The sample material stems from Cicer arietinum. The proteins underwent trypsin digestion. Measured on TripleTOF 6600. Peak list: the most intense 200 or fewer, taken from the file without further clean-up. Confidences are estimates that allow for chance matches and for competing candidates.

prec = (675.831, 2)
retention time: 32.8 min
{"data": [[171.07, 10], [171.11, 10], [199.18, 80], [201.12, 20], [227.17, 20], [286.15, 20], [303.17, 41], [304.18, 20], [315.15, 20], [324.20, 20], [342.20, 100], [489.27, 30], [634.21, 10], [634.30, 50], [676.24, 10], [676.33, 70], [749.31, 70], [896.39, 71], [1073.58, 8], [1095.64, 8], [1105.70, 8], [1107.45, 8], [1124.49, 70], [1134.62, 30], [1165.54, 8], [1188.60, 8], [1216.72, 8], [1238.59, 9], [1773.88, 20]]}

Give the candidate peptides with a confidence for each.
LLDLFDSEDQR - 0.99

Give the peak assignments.
a2 = 199.18, b2 = 227.17, y2-NH3 = 286.15, y2 = 303.17, b3-H2O = 324.20, b3 = 342.20, int LDLF = 489.27, y6 = 749.31, y7 = 896.39, y9-NH3 = 1107.45, y9 = 1124.49